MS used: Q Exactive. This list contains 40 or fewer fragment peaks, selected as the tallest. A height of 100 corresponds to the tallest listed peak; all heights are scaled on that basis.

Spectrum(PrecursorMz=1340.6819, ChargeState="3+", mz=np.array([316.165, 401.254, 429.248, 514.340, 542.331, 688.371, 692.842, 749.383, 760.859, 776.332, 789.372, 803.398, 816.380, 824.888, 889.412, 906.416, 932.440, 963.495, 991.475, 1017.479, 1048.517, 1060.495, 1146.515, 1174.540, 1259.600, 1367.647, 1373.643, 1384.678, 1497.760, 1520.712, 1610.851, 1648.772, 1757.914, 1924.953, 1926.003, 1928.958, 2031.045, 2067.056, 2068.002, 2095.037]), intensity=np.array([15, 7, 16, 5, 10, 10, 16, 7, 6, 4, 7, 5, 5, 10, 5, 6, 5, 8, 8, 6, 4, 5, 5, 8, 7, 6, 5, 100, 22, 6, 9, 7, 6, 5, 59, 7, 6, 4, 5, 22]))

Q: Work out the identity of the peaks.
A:
m/z 1384.678: y12
m/z 1926.003: y17
m/z 2095.037: b19
m/z 1497.760: y13
m/z 429.248: LPAF internal
m/z 692.842: y12++
m/z 316.165: PAF internal
m/z 824.888: b15++
m/z 688.371: y6
m/z 542.331: PAFLL internal
m/z 1610.851: y14
m/z 1174.540: y10
m/z 991.475: b18++
m/z 789.372: b14++
m/z 1259.600: b11
m/z 749.383: y13++
m/z 1648.772: b15
m/z 1757.914: y15
m/z 906.416: b16++
m/z 1017.479: b9
m/z 2031.045: b19-CH4SO
m/z 1520.712: b13
m/z 760.859: b13++
m/z 1367.647: y12-NH3
m/z 1146.515: b10
m/z 1373.643: b12
m/z 889.412: b8
m/z 932.440: y8
m/z 803.398: y7
m/z 816.380: b15-NH3++
m/z 1060.495: y9
m/z 776.332: b7

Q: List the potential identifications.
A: RNSEAAM(ox)LQELNFGAYLGLPAFLLPLNQEDNTNLAR (prob. 0.99)